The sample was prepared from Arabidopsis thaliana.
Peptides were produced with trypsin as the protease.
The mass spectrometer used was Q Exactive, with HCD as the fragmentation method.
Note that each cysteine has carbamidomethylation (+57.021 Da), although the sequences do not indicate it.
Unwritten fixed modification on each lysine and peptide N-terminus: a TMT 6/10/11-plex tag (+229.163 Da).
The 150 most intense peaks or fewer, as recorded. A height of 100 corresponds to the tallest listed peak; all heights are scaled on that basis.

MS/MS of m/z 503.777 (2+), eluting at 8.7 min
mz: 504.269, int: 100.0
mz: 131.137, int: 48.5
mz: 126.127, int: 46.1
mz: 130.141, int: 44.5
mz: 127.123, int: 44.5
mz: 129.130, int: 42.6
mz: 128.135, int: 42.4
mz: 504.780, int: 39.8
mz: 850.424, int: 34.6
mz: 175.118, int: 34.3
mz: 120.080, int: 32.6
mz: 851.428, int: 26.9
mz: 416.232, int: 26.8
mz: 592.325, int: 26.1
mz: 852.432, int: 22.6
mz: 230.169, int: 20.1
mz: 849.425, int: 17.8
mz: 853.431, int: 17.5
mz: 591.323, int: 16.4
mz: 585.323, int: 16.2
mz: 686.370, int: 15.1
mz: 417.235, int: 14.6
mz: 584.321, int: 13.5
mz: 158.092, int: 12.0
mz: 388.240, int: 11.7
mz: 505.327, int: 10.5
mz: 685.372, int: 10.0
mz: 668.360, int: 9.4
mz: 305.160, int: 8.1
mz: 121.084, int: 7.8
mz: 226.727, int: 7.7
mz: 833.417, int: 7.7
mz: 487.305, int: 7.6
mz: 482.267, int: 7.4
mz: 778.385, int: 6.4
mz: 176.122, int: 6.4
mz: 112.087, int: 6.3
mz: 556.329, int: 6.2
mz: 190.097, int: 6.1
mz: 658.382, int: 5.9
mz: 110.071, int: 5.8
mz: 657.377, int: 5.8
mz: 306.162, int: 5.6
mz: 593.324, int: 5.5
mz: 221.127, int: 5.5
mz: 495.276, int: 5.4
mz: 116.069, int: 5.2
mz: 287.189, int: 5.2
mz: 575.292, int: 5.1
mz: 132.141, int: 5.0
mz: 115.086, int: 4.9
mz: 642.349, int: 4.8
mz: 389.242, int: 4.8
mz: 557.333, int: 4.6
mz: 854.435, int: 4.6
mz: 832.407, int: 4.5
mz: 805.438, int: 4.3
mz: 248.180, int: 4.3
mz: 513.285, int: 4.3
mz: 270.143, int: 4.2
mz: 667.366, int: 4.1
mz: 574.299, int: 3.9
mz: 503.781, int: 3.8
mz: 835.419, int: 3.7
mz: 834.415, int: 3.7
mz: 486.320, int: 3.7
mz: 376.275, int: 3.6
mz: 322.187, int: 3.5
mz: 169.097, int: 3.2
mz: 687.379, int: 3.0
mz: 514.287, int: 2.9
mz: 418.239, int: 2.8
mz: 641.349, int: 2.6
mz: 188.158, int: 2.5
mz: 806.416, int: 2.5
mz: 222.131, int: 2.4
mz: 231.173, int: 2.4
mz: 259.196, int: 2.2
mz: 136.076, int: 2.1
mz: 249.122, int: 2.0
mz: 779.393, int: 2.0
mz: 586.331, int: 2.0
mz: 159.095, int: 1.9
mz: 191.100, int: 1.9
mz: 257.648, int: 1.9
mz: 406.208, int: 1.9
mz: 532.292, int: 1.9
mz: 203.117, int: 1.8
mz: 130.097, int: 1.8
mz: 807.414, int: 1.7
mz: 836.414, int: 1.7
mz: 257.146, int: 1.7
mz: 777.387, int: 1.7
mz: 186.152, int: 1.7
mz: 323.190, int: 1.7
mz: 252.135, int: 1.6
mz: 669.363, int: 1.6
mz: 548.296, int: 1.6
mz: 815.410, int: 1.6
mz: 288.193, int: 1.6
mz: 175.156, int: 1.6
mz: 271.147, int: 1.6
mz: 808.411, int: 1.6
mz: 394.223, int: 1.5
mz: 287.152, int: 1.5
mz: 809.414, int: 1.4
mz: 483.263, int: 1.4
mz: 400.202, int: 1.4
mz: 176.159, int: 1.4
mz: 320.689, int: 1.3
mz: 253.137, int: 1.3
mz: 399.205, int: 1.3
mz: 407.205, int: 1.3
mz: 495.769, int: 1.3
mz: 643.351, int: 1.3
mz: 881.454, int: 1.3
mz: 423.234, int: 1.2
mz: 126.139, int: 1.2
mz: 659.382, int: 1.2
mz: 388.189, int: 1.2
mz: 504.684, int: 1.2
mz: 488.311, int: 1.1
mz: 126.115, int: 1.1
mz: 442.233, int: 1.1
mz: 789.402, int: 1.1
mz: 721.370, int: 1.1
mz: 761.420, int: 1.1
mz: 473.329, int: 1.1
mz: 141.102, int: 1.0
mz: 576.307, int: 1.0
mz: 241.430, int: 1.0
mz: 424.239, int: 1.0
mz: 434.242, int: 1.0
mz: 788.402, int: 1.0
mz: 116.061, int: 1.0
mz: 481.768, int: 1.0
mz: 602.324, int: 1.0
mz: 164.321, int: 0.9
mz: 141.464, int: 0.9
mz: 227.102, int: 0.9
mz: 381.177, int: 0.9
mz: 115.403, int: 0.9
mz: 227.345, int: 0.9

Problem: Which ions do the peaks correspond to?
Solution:
131.137  reporter
126.127  reporter
130.141  reporter
127.123  reporter
129.130  reporter
128.135  reporter
175.118  y1
120.080  Imm-F
416.232  b2
230.169  tag ion
591.323  y5
417.235  b2 isotope
584.321  b4
158.092  y1-NH3
388.240  a2
685.372  b5
305.160  y2-NH3
121.084  Imm-F isotope
176.122  y1 isotope
112.087  Imm-R-NH3
556.329  a4
657.377  a5
287.189  b1
132.141  reporter isotope
389.242  a2 isotope
557.333  a4 isotope
513.285  b3
270.143  PAT internal
667.366  b5-H2O
574.299  y5-NH3
503.781  prec 2+
322.187  y2
514.287  b3 isotope
418.239  b2 2nd isotope
231.173  tag ion isotope
259.196  a1
159.095  y1-NH3 isotope
406.208  y3-NH3
323.190  y2 isotope
252.135  PAT-H2O internal
288.193  b1 isotope
271.147  PAT internal isotope
423.234  y3

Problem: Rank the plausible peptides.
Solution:
- GEPATFR, 99%

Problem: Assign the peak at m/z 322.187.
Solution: m/z: 322.187 | Ion: y2 | Description: the last 2 residues (FR), charge 1+

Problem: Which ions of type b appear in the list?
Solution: b1, b2, b3, b4 and b5.